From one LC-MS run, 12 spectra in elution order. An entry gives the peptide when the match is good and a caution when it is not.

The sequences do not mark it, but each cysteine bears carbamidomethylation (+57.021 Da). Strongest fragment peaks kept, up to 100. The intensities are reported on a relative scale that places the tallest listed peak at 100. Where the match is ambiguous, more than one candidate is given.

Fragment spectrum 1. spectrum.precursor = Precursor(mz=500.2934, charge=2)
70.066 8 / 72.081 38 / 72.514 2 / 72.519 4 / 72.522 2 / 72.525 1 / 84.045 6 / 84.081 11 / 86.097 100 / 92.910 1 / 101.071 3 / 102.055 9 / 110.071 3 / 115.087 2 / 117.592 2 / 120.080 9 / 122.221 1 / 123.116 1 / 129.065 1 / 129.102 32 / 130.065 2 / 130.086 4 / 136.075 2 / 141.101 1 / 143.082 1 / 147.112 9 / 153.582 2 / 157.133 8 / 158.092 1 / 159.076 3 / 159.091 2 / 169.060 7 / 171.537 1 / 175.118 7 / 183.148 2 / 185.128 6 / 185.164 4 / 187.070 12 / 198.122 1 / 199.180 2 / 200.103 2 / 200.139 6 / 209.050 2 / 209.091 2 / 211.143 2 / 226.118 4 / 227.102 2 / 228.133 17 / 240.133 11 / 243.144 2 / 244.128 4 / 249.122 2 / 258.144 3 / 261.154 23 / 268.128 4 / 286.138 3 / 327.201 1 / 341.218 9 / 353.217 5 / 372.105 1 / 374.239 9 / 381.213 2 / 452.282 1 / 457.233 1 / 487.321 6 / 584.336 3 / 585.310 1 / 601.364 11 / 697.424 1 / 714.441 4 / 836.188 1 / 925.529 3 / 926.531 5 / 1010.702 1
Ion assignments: immonium V 72.081, immonium E-H2O 84.045, immonium K-NH3 84.081, immonium L/I 86.097, a1 102.055, y1-H2O 129.102, y1-NH3 130.086, y1 147.112, a2 159.076, b2-H2O 169.060, b2 187.070, internal IN-CO 200.139, internal IN 228.133, y2-H2O 243.144, y2-NH3 244.128, a3 258.144, y2 261.154, b3-H2O 268.128, b3 286.138, internal VIN 327.201, internal INL 341.218, y3 374.239, b4-H2O 381.213, y4 487.321, y5-NH3 584.336, y5 601.364, y6-NH3 697.424, y6 714.441
Possible identities:
1. EGVINLLNK, near certain, 99%

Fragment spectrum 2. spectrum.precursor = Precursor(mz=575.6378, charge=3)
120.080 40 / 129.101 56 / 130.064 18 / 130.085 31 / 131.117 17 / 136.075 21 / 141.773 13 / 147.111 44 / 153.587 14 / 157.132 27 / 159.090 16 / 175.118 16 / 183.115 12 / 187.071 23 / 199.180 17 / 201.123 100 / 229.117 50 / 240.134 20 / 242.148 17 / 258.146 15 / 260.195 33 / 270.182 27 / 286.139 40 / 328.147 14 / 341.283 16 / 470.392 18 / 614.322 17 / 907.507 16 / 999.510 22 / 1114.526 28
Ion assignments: y1-H2O 129.101, y1-NH3 130.085, y1 147.111, internal EG 187.071, a2 201.123, b2 229.117, a3 258.146, y2 260.195, internal GVI 270.182, b3 286.139, y11^2+ 614.322, y9 999.510, y10 1114.526
Possible identities:
1. VEGVILDSHETVGELK, very likely, 90%

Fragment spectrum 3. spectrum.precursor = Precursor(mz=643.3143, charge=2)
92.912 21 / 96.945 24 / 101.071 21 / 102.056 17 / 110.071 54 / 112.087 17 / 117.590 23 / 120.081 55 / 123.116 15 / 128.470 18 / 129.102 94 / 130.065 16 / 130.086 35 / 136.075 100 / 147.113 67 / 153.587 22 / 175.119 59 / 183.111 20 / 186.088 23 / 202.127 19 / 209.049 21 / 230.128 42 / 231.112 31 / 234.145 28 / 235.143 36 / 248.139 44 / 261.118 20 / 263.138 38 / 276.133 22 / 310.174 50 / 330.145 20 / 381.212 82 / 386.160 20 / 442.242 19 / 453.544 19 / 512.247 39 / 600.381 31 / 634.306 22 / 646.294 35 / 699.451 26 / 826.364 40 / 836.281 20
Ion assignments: a1 101.071, immonium E 102.056, immonium F 120.081, y1-H2O 129.102, y1-NH3 130.086, immonium Y 136.075, y1 147.113, internal NA 186.088, a2 248.139, b2 276.133, y2 310.174, b3-NH3 330.145, y3 381.212, b4-H2O 442.242, y4 512.247, precursor-H2O^2+ 634.306, y7 826.364
Possible identities:
1. QFALNAEMAYK, near certain, 99%

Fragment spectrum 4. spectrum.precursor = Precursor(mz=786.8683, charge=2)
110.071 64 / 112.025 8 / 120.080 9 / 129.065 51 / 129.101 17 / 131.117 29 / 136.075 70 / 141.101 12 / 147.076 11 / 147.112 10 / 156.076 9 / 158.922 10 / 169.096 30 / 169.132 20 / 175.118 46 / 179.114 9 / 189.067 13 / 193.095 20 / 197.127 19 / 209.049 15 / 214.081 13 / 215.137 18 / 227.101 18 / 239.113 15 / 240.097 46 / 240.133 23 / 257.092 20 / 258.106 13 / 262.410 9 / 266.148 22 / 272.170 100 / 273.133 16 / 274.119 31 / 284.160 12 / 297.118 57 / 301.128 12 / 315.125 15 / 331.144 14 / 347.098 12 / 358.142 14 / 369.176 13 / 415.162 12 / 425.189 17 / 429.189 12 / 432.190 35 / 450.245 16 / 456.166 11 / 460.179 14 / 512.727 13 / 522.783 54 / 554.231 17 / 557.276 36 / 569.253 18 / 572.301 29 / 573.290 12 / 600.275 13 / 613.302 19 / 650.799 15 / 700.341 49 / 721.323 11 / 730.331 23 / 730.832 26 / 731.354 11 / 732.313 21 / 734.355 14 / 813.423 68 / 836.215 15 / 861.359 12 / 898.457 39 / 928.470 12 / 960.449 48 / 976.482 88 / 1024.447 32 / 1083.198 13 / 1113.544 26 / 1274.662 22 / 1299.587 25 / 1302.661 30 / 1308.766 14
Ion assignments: immonium H 110.071, immonium F 120.080, immonium Y 136.075, y1 175.118, b2 274.119, b3 331.144, internal CGE 347.098, a4 432.190, y3 450.245, b4 460.179, y8^2+ 557.276, y4 613.302, y5 700.341, y11-H2O^2+ 721.323, y11^2+ 730.331, y11^2+ iso1 730.832, y6 813.423, y7 976.482, y8 1113.544, y10 1299.587
Possible identities:
1. LCGEHYLSYFQR, very likely, 90%

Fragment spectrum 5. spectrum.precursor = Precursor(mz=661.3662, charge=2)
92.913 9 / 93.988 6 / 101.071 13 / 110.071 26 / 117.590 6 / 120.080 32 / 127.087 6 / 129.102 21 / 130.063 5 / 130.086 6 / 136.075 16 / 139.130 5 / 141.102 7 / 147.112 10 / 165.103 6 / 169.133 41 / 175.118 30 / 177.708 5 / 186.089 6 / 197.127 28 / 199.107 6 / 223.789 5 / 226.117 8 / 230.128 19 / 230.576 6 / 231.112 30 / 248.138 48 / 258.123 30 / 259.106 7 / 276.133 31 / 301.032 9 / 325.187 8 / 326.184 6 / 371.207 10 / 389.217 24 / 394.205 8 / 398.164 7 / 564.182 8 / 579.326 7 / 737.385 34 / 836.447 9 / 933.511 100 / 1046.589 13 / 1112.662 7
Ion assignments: a1 101.071, immonium F 120.080, immonium Y 136.075, internal PV-CO 169.133, y1 175.118, internal PV 197.127, a2 248.138, b2-H2O 258.123, b2-NH3 259.106, b2 276.133, b3-H2O 371.207, b3 389.217, y7 737.385, y8 836.447, y9 933.511, y10 1046.589
Possible identities:
1. QFLPVYAGSAIR, very likely, 90%

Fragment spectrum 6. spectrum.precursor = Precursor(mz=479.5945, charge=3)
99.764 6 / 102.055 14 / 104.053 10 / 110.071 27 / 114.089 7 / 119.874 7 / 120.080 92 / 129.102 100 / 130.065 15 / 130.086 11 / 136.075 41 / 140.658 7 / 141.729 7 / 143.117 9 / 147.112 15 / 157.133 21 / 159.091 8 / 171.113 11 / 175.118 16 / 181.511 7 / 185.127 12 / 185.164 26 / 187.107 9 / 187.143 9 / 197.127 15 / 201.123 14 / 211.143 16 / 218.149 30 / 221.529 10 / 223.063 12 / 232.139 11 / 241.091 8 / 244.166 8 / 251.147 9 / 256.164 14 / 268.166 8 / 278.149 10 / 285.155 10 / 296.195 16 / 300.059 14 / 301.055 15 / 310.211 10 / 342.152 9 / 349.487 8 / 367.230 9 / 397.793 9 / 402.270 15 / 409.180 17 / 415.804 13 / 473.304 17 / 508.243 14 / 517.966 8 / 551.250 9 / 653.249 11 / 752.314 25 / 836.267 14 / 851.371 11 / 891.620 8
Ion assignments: immonium E 102.055, immonium H 110.071, a2 187.107, y2-NH3 201.123, y2 218.149, y4 402.270, b4 409.180, y5 473.304, b5 508.243, b7 752.314
Possible identities:
1. VDGHVDEVLAALKA, very likely, 90%

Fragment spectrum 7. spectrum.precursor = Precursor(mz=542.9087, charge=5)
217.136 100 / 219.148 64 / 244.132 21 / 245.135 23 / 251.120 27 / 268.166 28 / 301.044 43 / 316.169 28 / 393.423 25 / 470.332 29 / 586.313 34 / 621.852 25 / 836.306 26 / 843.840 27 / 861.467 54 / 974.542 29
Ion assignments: a2 217.136, b2 245.135, internal LPG 268.166, y7 861.467, y8 974.542
Possible identities:
1. IMFVTTHVAIKDLPGLLTQDKIEK, toss-up, 60%
2. something unlisted, toss-up, 40%

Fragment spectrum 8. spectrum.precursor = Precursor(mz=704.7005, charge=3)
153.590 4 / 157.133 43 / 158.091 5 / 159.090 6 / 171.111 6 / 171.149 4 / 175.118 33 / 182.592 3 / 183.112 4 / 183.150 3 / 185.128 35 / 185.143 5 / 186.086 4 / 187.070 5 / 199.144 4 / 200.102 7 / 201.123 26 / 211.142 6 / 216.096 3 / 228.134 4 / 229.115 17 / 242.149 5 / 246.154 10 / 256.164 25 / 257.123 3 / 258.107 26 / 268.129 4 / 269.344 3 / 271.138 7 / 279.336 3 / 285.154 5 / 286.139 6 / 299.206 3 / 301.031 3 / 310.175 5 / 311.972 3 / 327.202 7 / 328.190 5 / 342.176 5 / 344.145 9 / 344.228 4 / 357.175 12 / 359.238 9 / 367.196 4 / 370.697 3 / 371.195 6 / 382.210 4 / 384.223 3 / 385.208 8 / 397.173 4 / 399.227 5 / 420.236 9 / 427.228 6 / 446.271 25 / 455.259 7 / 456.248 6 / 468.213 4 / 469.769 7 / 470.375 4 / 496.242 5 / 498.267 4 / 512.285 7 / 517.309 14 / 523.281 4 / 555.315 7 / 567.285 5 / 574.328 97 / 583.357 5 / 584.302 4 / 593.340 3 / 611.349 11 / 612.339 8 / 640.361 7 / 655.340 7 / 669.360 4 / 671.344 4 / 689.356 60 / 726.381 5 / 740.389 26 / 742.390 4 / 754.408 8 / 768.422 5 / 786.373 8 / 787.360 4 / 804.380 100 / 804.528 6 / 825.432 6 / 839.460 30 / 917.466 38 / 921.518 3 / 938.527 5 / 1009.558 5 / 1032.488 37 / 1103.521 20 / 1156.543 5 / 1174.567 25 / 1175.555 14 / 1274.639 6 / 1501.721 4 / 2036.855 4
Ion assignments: a2 157.133, y1-NH3 158.091, internal VA 171.111, internal VV-CO 171.149, y1 175.118, internal SL-H2O 183.112, b2 185.128, internal QG 186.086, internal AD 187.070, internal VV 199.144, internal AQ 200.102, internal SL 201.123, internal GAS 216.096, internal VE 229.115, internal VAA 242.149, y2 246.154, b3 256.164, internal AQG 257.123, internal AAD 258.107, internal GVE-H2O 268.129, internal AAQ 271.138, internal QGV 285.154, internal GVE 286.139, a4 299.206, b4 327.202, internal DLD 344.145, internal VAAD 357.175, y3 359.238, internal LAAQ 384.223, internal GVEV 385.208, y4 446.271, b5 455.259, b6 512.285, y5 517.309, y6 574.328, a7 583.357, b7-H2O 593.340, b7 611.349, y7-H2O 671.344, y7 689.356, b8 740.389, y8-H2O 786.373, y8-NH3 787.360, y8 804.380, b9 839.460, y9 917.466, b10 938.527, b11 1009.558, y10 1032.488, y11 1103.521, y12-H2O 1156.543, y12 1174.567
Possible identities:
1. ALAAQGVEVVAADLDDGASLAR, near certain, 99%

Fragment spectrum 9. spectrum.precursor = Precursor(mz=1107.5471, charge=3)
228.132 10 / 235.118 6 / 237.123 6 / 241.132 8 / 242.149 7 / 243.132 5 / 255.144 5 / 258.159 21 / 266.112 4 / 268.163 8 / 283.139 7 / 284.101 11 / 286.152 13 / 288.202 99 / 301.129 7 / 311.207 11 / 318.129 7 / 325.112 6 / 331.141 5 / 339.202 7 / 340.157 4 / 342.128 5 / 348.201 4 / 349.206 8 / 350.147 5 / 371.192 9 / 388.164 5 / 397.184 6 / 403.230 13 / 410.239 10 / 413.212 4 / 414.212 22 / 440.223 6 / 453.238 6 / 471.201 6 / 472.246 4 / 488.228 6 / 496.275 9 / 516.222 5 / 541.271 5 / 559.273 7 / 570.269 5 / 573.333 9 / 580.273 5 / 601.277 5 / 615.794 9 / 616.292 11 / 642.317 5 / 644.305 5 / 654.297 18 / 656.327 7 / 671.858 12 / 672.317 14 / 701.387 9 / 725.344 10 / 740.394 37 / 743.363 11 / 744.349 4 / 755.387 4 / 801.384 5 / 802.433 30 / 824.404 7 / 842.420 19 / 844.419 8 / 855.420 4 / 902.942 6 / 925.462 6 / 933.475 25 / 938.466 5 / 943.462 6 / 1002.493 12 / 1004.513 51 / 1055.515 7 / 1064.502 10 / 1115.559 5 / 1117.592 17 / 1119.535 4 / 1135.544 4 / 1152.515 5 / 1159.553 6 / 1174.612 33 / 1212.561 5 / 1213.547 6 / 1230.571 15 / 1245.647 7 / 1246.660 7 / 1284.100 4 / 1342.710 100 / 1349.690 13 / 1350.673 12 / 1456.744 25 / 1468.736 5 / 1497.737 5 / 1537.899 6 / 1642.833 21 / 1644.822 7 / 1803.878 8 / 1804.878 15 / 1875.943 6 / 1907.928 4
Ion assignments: internal AGV 228.132, internal AGL 242.149, internal NPA 283.139, y2 288.202, internal WN 301.129, internal TTD 318.129, b4 331.141, internal PAGL 339.202, internal NPAG 340.157, internal YW 350.147, internal DALA 371.192, b5 388.164, y3 403.230, internal PAGLA 410.239, a7 488.228, b7 516.222, y5 573.333, b9-H2O 654.297, y13^2+ 671.858, b9 672.317, y6 701.387, b10-H2O 725.344, b10 743.363, y7 802.433, b11-H2O 824.404, b11 842.420, b12-H2O 925.462, y8 933.475, b12 943.462, y9 1004.513, y10 1117.592, b14 1159.553, y11 1174.612, b15-H2O 1212.561, b15 1230.571, y12 1245.647, y12 iso1 1246.660, y13 1342.710, y14 1456.744, b18-H2O 1497.737, y15 1642.833
Possible identities:
1. AAGMGGAGVAVTTDALATYWNPAGLAMTQAVDIR, near certain, 99%

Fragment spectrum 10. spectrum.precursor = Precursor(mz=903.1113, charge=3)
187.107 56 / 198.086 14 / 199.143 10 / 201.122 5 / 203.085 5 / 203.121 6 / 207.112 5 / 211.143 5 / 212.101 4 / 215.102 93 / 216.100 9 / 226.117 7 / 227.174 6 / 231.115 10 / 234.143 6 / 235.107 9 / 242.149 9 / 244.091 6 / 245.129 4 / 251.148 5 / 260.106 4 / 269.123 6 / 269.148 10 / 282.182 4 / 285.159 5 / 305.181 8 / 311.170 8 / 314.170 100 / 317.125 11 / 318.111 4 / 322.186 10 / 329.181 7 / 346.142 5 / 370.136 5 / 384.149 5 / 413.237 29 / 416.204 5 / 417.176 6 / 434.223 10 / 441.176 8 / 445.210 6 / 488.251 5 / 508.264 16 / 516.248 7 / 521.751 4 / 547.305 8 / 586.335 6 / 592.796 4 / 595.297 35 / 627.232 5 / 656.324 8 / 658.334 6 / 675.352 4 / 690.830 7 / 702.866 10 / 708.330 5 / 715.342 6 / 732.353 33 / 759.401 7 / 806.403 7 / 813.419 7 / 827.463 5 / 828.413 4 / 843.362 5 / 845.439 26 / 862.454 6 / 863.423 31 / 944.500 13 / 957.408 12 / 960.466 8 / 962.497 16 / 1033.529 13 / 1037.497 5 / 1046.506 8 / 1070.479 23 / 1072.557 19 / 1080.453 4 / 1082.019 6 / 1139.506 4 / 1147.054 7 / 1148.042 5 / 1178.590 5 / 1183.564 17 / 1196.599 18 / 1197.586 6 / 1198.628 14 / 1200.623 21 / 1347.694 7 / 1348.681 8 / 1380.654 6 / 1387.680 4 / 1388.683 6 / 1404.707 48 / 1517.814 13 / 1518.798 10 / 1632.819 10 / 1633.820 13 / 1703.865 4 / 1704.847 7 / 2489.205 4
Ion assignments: a2 207.112, y2 234.143, b2 235.107, y3 305.181, internal GMQ 317.125, y6-H2O^2+ 329.181, b3-NH3 346.142, y4 434.223, y10-H2O^2+ 508.264, y5 547.305, b11^2+ 656.324, y6-NH3 658.334, b12-H2O^2+ 690.830, y7 806.403, b7 843.362, y8 863.423, y9-H2O 944.500, b8 957.408, y9 962.497, y10 1033.529, b9 1070.479, y11-H2O 1178.590, b10 1183.564, y11 1196.599, b12-H2O 1380.654
Possible identities:
1. FSQDLHDNILQSLYAVGMQLEASK, near certain, 99%
Probably co-isolated: DVVVMAGDGGTADIGFQQVLHSWFR (3+, m/z 902.44): b2 215.102, b3 314.170, y2 322.186, b4 413.237, y4 595.297, y5 732.353, y6 845.439, y8 1072.557, y9 1200.623, y10 1347.694, y11 1404.707, y13 1632.819, y14 1703.865

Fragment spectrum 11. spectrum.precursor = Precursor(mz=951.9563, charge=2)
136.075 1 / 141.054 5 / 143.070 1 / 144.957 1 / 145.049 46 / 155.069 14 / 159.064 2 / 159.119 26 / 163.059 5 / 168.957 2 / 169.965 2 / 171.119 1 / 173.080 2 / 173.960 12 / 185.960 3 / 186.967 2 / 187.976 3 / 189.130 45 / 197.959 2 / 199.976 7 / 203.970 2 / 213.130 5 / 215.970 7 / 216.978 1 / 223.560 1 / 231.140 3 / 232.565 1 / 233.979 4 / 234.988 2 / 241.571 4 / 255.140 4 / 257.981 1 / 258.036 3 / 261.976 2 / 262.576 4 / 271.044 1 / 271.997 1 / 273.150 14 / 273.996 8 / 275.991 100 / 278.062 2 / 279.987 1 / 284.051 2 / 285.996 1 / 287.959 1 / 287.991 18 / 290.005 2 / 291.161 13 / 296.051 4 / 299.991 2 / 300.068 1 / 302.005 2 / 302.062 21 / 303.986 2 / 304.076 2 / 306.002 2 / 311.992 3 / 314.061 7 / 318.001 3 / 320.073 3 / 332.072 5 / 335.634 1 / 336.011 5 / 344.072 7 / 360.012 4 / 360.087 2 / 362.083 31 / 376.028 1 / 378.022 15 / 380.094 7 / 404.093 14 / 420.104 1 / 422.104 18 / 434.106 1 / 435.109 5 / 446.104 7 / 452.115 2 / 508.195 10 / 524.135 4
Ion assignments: immonium Y 136.075
Possible identities:
1. RADYDQALMDIGEHLR, toss-up, 60%
2. something unlisted, toss-up, 40%

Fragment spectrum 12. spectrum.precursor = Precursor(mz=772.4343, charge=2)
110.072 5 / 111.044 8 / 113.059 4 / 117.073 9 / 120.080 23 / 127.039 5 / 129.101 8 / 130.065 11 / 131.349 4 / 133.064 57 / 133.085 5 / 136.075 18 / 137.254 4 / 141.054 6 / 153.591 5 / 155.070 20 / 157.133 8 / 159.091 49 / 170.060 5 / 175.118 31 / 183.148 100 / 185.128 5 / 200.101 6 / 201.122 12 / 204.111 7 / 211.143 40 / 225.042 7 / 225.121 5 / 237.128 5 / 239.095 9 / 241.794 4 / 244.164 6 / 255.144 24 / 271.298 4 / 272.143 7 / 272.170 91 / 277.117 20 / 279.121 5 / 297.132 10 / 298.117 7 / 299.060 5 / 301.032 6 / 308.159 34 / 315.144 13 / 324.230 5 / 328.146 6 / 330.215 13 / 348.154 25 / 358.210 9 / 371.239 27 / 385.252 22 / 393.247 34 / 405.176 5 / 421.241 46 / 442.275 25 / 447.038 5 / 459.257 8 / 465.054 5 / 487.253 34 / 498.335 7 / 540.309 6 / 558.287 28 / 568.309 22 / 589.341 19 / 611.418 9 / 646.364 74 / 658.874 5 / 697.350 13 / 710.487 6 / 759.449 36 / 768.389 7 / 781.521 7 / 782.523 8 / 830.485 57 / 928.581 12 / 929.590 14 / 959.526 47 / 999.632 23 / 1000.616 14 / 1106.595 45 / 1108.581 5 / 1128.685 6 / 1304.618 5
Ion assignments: immonium F 120.080, internal AL-CO 157.133, y1 175.118, internal PI-CO 183.148, internal AL 185.128, internal PI 211.143, y2-NH3 255.144, y2 272.170, internal FE 277.117, b3-NH3 308.159, internal FEA 348.154, internal PIF 358.210, y3 371.239, b4-NH3 421.241, y4 442.275, internal PIFE 487.253, internal PIFEA 558.287, b5-NH3 568.309, y5 589.341, y6 646.364, y12^2+ 658.874, b6-NH3 697.350, y7 759.449, b7-NH3 768.389, y8 830.485, y9 959.526, y10 1106.595
Possible identities:
1. QVPIFEALGFAVPR, near certain, 99%
Probably co-isolated: DIWQAFAVLLPIR (2+, m/z 771.44): y3 385.252, y4 498.335, y5 611.418, y6 710.487, y7 781.521, y9 999.632

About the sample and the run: The sample analysed here came from Nitrospira moscoviensis. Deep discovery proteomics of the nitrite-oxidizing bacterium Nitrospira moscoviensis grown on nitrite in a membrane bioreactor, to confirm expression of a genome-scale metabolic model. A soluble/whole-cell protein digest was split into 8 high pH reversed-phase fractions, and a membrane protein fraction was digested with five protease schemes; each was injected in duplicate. The sample: run type: fraction series; strain: M-1; genome: NZ_CP011801.1; material: cells; medium: NOB mineral salts medium with nitrite; setting: membrane bioreactor, steady state; extract: soluble protein fraction, high pH reversed-phase fractionated; fraction: high pH fraction 8. The proteins underwent trypsin digestion. The peptides were measured on Q Exactive.